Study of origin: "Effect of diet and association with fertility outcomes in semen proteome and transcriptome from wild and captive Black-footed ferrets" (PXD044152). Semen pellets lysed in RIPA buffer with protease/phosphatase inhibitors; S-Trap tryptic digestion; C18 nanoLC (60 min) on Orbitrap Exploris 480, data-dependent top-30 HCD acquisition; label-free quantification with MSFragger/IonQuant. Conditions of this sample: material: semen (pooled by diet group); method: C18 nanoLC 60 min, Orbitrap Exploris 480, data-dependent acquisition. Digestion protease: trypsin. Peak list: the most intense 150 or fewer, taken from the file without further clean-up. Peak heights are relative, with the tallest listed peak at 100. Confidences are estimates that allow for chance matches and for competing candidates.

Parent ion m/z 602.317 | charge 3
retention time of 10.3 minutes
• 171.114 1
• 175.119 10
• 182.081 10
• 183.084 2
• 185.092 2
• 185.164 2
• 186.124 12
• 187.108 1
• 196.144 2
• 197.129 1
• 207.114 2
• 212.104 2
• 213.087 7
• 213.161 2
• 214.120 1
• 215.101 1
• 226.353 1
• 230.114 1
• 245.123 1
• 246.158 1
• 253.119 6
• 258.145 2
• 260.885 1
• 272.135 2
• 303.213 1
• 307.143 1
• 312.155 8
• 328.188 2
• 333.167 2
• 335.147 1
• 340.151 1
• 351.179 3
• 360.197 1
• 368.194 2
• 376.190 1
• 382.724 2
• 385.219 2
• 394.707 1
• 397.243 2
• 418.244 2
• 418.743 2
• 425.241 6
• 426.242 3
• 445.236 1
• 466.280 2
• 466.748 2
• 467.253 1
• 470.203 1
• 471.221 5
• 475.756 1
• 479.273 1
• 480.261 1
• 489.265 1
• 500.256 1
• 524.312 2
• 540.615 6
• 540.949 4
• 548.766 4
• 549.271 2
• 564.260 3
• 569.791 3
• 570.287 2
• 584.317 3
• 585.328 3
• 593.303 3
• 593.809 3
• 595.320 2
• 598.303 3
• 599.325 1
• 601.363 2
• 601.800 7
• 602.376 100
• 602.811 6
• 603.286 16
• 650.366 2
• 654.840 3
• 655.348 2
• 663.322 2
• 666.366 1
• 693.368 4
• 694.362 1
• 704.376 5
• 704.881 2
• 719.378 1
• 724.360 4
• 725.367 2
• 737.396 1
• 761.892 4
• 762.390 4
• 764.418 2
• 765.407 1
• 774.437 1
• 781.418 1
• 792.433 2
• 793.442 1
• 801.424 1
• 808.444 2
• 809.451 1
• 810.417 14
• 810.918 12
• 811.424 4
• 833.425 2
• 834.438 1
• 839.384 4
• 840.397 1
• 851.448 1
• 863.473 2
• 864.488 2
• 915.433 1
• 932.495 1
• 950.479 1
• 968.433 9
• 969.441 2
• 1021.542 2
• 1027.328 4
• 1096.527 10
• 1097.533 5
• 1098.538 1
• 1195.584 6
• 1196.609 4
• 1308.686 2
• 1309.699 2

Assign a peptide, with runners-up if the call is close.
GKPDVLVKEDEEYKR
How sure: confident
Not ruled out: none close

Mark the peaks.
y1: 175.119
b2: 186.124
y2: 303.213
int. PDV: 312.155
int. DVL: 328.188
int. PDVL: 425.241
int. PDVL iso1: 426.242
y3: 466.280
int. PDVLV: 524.312
y13+++: 540.615
y13+++ iso1: 540.949
y8++: 548.766
y8++ iso1: 549.271
y4: 595.320
y9++: 598.303
y10++: 654.840
y10++ iso1: 655.348
y11++: 704.376
y11++ iso1: 704.881
y5: 724.360
y5 iso1: 725.367
y12++: 761.892
y12++ iso1: 762.390
y13-H2O++: 801.424
y13++: 810.417
y13++ iso1: 810.918
y13++ iso2: 811.424
y6: 839.384
y7: 968.433
y7 iso1: 969.441
y8: 1096.527
y8 iso1: 1097.533
y8 iso2: 1098.538
y9: 1195.584
y10: 1308.686
y10 iso1: 1309.699